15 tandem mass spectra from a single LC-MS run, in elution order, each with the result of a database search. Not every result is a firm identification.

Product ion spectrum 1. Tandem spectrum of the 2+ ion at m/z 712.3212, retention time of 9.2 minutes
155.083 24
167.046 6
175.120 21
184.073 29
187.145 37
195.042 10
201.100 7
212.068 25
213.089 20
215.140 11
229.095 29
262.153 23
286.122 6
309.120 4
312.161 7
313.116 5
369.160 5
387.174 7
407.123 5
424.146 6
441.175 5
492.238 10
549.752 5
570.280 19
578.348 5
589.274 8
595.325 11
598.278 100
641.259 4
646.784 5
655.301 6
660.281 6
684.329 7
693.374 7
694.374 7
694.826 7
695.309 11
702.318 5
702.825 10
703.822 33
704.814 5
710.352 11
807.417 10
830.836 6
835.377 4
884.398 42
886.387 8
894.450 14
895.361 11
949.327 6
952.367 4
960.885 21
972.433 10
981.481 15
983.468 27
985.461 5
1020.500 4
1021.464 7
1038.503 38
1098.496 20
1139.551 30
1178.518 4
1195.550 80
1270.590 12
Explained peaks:
y1 +R	175.12
y4 +EYK	595.33
y5 +D	710.35
y6 +C(pam)	884.40
y7 +V	983.47
y7²⁺	492.24
y8 +D	1098.50
y8²⁺	549.75
y9 +P	1195.55
y9²⁺	598.28
y10²⁺ +N	655.30
b2 +NN	229.10
b4 +PD	441.18
y9-NH3	1178.52
y9-H2O²⁺	589.27
y10-NH3²⁺	646.78
b2-NH3	212.07
b3-NH3	309.12
b4-NH3	424.15
a2	201.10
internal PD	213.09
Candidate sequences:
#1 NNPDVC(pam)DEYKR | 90%
Mass error: +5.7 ppm | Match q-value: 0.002 | Protein's organism: Homo sapiens

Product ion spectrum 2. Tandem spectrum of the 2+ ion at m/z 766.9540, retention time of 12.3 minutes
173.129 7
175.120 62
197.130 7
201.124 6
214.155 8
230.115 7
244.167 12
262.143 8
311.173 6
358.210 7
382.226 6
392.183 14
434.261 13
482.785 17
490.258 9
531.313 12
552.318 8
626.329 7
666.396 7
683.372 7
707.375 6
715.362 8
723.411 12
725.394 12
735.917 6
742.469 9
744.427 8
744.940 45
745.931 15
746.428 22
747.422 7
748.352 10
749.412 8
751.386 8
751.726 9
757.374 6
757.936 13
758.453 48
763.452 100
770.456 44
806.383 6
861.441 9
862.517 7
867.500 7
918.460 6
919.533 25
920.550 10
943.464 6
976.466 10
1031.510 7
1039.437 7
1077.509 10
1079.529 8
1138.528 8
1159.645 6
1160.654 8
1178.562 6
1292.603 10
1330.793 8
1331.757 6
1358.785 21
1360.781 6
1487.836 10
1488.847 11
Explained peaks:
y1 +R	175.12
y6	666.40
y7 +P	763.45
y7²⁺	382.23
y8 +V	862.52
y9 +G	919.53
b3 +GAT	230.12
b8	770.46
b9 +P	867.50
b9²⁺	434.26
b10²⁺ +P	482.79
b11²⁺ +P	531.31
b14 +PTV	1358.79
y3-NH3	358.21
y5-NH3	552.32
y7-NH3	746.43
b4-H2O	311.17
a14	1330.79
prec-H2O²⁺	757.94
internal TV-CO	173.13
internal VP	197.13
internal TV	201.12
Candidate sequences:
#1 GATVTR(me2)GVPPPPTVR | 85%
Mass error: +6.5 ppm | Protein's organism: Homo sapiens

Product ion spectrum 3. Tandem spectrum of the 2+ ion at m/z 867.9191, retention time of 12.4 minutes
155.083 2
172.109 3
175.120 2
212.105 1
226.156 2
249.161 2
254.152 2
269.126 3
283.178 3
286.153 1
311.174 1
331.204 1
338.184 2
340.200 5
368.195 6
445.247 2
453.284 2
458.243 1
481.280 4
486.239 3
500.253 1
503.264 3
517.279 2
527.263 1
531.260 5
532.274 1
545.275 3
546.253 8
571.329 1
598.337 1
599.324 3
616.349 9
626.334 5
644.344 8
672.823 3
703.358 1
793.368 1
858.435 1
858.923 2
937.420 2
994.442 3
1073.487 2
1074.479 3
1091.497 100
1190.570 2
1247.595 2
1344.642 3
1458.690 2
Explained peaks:
y1 +R	175.12
y7	793.37
y9 +GS	937.42
y10 +G	994.44
y11 +P	1091.50
y11²⁺	546.25
y12 +V	1190.57
y13 +G	1247.60
y14 +P	1344.64
y14²⁺	672.82
y16 +GG	1458.69
b6	545.28
b7 +V	644.34
y4-NH3	458.24
y11-H2O	1073.49
y11-NH3	1074.48
b6-H2O	527.26
b7-H2O	626.33
a2	249.16
a6	517.28
a7	616.35
prec-H2O²⁺	858.92
internal GP	155.08
internal GGP	212.11
internal PGV	254.15
internal GGPG	269.13
internal GPGV	311.17
Candidate sequences:
#1 LYGGPGVPGGSSC(pam)GTQAR | 65%

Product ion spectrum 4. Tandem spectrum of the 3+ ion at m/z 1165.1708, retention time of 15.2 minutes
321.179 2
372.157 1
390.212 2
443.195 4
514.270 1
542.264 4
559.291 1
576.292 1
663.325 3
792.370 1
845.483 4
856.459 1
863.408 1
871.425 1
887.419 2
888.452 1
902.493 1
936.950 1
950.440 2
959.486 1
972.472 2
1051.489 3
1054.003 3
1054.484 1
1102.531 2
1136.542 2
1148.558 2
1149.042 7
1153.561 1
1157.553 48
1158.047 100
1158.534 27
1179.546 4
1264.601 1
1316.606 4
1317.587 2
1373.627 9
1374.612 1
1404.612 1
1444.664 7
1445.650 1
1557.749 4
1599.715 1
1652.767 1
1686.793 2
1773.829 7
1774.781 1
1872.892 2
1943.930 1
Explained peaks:
y3 +SSK	321.18
y12	1317.59
y13 +S	1404.61
b8	856.46
b14	1599.72
b15 +S	1686.79
Candidate sequences:
#1 IALESEGRPEEQMESDNC(pam)SGGDDDWTHLSSK | 35%

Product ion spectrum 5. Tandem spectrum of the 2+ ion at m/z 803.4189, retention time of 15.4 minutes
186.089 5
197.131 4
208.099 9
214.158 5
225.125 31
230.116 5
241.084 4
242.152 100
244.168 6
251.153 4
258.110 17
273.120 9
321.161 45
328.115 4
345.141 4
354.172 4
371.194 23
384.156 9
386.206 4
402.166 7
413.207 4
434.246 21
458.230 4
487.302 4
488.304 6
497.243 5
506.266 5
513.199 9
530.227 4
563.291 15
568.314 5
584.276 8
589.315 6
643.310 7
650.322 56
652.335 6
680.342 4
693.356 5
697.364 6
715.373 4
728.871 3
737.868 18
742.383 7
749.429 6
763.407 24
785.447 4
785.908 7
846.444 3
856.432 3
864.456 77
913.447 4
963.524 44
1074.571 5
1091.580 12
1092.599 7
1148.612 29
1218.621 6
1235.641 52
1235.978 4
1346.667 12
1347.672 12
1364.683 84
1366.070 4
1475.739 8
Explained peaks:
y2 +C(pam)K	321.16
y3 +L	434.25
y4 +E	563.29
y5 +S	650.32
y6 +I	763.41
y7 +T	864.46
y8 +V	963.52
y9 +Q	1091.58
y10 +G	1148.61
y11 +S	1235.64
y12 +E	1364.68
b2 +LQ	242.15
b3 +E	371.19
b4 +S	458.23
b6 +GQ	643.31
b7 +V	742.38
y7-H2O	846.44
y11-NH3	1218.62
y12-H2O	1346.67
y13-H2O²⁺	737.87
b2-NH3	225.13
b3-NH3	354.17
b5-H2O	497.24
a2	214.16
internal GQ	186.09
internal QE-CO	230.12
internal QE	258.11
internal SGQ	273.12
internal QES	345.14
internal GQVT	386.21
internal QESG	402.17
y12-H2O+i	1347.67
Candidate sequences:
#1 LQESGQVTISELC(pam)K | 75%

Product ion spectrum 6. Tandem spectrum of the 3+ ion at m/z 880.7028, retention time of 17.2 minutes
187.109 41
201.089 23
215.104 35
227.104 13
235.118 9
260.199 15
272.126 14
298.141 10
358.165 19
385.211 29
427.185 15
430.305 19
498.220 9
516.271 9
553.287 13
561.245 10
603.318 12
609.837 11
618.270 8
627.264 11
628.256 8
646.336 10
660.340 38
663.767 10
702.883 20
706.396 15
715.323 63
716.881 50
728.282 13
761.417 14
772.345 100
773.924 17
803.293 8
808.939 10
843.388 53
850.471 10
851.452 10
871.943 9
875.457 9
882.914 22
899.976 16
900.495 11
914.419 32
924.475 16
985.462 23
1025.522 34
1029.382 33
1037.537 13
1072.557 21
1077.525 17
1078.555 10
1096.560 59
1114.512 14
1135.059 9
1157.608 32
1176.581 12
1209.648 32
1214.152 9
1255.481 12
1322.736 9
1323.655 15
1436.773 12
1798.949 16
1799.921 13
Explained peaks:
y4	561.25
y5 +G	618.27
y6 +P	715.32
y6²⁺	358.17
y7 +G	772.35
y8 +A	843.39
y9 +A	914.42
y10 +A	985.46
y11 +E	1114.51
b6	803.29
b8 +PE	1029.38
b10 +PE	1255.48
y4-H2O²⁺	272.13
internal PEA	298.14
internal EPEA	427.19
internal PEAEA	498.22
internal PEAEAE	627.26
Candidate sequences:
#1 FSFC(cam)C(pam)SPEPEAEAEAAAGPGPC(cam)ER | 35%

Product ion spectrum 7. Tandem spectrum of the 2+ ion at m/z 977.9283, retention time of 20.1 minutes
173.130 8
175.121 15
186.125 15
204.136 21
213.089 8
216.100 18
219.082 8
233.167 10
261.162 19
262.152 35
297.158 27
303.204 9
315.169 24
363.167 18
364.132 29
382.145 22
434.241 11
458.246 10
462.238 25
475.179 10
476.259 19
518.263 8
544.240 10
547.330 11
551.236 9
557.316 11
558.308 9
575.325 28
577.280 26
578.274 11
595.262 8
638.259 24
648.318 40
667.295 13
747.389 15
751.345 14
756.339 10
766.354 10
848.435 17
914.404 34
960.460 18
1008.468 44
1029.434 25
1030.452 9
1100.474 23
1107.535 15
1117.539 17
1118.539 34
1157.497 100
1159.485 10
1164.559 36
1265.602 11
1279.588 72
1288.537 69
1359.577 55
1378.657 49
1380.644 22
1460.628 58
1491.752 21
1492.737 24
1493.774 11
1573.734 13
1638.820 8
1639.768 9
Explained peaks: no ion series assigned
Candidate sequences: no peptide assigned

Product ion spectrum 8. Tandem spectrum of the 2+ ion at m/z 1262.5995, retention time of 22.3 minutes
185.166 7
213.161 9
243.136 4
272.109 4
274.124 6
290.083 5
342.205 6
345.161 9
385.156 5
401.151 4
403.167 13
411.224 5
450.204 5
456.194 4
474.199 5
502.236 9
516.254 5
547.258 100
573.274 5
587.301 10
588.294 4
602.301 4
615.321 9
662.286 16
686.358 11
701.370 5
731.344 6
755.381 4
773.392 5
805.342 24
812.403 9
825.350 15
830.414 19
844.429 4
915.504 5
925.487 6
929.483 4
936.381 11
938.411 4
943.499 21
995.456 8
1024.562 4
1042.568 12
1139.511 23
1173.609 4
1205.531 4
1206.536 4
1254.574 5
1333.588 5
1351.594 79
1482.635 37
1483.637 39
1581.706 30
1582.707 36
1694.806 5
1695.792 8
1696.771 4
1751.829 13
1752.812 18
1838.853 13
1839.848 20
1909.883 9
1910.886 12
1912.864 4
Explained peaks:
y3 +C(pam)EK	450.20
y4 +P	547.26
y5 +D	662.29
y6 +Y	825.35
y8 +GI	995.46
y10 +GS	1139.51
y12 +PD	1351.59
y13 +M	1482.64
y14 +V	1581.71
y17 +SGI	1838.85
y18 +A	1909.88
b2 +VL	213.16
b3 +E	342.21
b4 +C(cam)	502.24
b5 +L	615.32
b6 +A	686.36
b7 +S	773.39
b8 +G	830.41
b9 +I	943.50
b10 +V	1042.57
b11 +M	1173.61
y12-H2O	1333.59
b7-H2O	755.38
b8-H2O	812.40
b9-H2O	925.49
b10-H2O	1024.56
a2	185.17
a9	915.50
internal LE	243.14
internal PC(pam)	272.11
internal C(cam)L	274.12
internal EC(cam)	290.08
internal C(cam)LA	345.16
internal LEC(cam)-H2O	385.16
internal PC(pam)E	401.15
internal LEC(cam)	403.17
internal LEC(cam)L	516.25
y13+i	1483.64
y14+i	1582.71
y17+i	1839.85
y18+i	1910.89
Candidate sequences:
#1 VLEC(cam)LASGIVMPDGSGIYDPC(pam)EK | 75%

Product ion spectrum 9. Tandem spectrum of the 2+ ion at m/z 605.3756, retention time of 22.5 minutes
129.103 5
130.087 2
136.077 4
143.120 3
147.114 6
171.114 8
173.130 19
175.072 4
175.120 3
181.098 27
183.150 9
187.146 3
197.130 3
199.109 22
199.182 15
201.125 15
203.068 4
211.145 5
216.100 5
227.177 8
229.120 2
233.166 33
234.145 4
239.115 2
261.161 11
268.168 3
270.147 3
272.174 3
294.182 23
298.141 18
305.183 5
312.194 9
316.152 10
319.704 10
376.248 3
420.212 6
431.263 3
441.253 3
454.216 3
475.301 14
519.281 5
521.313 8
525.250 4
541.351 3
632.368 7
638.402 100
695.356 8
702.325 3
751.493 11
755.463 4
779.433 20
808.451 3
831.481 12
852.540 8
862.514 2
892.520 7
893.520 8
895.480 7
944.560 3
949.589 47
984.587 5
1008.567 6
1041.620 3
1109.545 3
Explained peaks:
y1 +R	175.12
y2 +P	272.17
y5 +GLV	541.35
y6 +P	638.40
y6²⁺	319.70
y7 +I	751.49
y7²⁺	376.25
y8 +T	852.54
y9 +P	949.59
y9²⁺	475.30
b2 +FI	261.16
b4-H2O	441.25
a2	233.17
internal IPG	268.17
internal IPT-H2O	294.18
internal IPT	312.19
Candidate sequences:
#1 FIPTIPGLVPR | 99%
Mass error: +7.0 ppm | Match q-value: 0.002 | Protein's organism: Homo sapiens | Cleavage: one end was not made by the enzyme

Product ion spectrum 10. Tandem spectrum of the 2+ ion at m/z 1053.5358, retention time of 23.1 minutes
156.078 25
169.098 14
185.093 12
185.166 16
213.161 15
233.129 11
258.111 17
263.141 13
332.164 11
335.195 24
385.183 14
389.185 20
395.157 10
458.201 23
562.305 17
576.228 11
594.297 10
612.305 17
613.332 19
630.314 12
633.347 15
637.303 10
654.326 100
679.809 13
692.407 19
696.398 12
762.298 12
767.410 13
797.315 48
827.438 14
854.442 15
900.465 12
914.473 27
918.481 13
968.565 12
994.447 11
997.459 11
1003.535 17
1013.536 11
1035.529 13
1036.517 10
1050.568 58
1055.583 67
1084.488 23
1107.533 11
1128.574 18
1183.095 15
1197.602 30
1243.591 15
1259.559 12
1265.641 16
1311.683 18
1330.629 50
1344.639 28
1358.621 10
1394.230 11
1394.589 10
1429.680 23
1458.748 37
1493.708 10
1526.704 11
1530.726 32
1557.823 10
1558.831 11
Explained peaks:
y4	458.20
y6 +PV	654.33
y7 +I	767.41
y8 +S	854.44
y10 +PV	1050.57
y12 +NF	1311.68
y13 +F	1458.75
y14 +V	1557.82
y6-NH3	637.30
b7-H2O	630.31
y14+i	1558.83
Candidate sequences:
#1 GTSTTTVFNFPVSIPVHSTN | 90%
Mass error: +6.7 ppm | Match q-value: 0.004 | Protein's organism: Homo sapiens | Cleavage: one end was not made by the enzyme

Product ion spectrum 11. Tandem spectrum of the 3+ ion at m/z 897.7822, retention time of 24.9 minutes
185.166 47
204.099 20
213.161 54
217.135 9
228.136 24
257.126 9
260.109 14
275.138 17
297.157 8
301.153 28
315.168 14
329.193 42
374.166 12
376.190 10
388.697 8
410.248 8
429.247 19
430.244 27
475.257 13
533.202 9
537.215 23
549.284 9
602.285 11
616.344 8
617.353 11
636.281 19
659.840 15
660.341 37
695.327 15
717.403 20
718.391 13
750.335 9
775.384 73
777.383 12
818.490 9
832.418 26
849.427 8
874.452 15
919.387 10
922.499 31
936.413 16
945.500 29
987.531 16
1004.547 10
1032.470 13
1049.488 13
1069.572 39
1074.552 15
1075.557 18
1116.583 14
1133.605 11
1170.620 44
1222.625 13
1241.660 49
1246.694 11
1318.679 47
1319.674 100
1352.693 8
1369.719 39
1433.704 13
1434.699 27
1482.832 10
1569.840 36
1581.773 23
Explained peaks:
y4	549.28
y6 +PE	775.38
y7 +V	874.45
y8 +L	987.53
y9 +E	1116.58
b9	1049.49
y13-H2O²⁺	777.38
b9-NH3	1032.47
Candidate sequences:
#1 LTNLEEFMAANNNLELVPESLC(cam)R(me) | 30%
#2 LTNLEEFMAANNNLELVPE(me)SLC(cam)R | 10%
Same sequence; the site is what is uncertain.

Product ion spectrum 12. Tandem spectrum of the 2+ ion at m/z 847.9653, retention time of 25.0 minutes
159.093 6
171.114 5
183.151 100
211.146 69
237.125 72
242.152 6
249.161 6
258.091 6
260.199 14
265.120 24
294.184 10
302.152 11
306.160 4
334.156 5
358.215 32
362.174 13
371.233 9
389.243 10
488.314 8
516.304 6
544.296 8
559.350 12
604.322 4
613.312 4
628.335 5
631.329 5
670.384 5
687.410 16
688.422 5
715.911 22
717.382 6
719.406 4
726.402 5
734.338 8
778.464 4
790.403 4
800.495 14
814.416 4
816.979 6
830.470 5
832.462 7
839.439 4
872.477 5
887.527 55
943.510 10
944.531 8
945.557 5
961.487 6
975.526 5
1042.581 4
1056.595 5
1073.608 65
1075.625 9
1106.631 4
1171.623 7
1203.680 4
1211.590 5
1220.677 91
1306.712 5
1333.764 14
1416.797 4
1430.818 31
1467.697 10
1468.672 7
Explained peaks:
y13-NH3	1211.59
b9-H2O	832.46
prec-NH3²⁺	839.44
Candidate sequences:
#1 RPGRSPGAAPSSVSRGR | 35%

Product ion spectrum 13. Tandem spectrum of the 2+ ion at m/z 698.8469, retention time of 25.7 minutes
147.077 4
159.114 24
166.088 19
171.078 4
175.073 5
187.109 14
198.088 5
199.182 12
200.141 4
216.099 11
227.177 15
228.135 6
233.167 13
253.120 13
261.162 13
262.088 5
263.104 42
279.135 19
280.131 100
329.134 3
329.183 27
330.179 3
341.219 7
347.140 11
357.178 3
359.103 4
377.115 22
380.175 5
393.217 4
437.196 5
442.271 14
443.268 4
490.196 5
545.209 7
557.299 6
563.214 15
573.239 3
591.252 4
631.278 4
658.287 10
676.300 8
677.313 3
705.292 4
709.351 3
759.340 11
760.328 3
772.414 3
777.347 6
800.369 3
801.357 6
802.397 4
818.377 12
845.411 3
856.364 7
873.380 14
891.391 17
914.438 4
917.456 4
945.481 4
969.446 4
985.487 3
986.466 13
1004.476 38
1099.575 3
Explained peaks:
y2 +FN	280.13
y3 +I	393.22
b2 +SV	187.11
b3 +C(cam)	347.14
b5 +TD	563.21
b6 +I	676.30
b7 +T	777.35
b8 +N	891.39
b9 +L	1004.48
y2-NH3	263.10
b5-H2O	545.21
b6-H2O	658.29
b7-H2O	759.34
b8-H2O	873.38
b9-H2O	986.47
a2	159.11
internal TN-H2O	198.09
internal LI-CO	199.18
internal NL-CO	200.14
internal TN	216.10
internal LI	227.18
internal NL	228.14
internal IF-CO	233.17
internal IF	261.16
internal C(cam)T	262.09
internal ITN	329.18
internal NLI	341.22
internal C(cam)TD-H2O	359.10
internal C(cam)TD	377.12
internal ITNL	442.27
internal C(cam)TDI	490.20
Candidate sequences:
#1 SVC(cam)TDITNLIFN | 99%
Mass error: +6.3 ppm | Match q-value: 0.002 | Protein's organism: Homo sapiens | Cleavage: one end was not made by the enzyme

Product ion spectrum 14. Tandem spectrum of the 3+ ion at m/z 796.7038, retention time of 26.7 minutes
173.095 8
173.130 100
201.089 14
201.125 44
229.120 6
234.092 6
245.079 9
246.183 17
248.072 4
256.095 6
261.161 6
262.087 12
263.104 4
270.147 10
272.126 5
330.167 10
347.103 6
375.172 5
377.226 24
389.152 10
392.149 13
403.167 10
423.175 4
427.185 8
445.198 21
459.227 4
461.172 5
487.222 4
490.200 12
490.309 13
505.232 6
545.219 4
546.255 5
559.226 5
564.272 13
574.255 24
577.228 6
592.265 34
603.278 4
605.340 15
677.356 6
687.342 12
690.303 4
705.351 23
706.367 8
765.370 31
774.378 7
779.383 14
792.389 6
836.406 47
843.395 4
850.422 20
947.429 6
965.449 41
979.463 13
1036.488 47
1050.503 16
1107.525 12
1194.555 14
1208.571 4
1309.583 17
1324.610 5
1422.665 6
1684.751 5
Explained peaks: no ion series assigned
Candidate sequences: none found

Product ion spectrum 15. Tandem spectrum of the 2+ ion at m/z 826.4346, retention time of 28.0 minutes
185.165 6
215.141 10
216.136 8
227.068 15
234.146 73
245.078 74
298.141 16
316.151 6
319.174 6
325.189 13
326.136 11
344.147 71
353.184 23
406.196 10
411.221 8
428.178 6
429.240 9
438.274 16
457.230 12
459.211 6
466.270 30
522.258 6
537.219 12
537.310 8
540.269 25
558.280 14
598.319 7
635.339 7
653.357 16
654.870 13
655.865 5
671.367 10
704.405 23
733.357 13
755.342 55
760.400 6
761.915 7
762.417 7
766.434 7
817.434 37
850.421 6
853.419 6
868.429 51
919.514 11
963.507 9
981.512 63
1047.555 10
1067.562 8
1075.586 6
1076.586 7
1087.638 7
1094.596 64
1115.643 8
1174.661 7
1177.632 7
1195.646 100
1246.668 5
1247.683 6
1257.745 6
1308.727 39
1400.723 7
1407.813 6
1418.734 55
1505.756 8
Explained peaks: no ion series assigned
Candidate sequences: unidentified

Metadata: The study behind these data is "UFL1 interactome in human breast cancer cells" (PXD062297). Material from Homo sapiens was analysed. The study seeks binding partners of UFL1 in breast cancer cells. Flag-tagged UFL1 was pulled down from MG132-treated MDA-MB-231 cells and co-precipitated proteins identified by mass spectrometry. Sample conditions: strain: MDA-MB-231; material: cells; genotype: stable expression of Flag-UFL1; treatment: MG132; anti-Flag pull-down of Flag-UFL1; time: 6 h MG132; extract: anti-Flag immunoprecipitate, in-gel tryptic digest. Enzyme used for proteolysis: trypsin. The mass spectrometer used was Q Exactive, with HCD as the fragmentation method.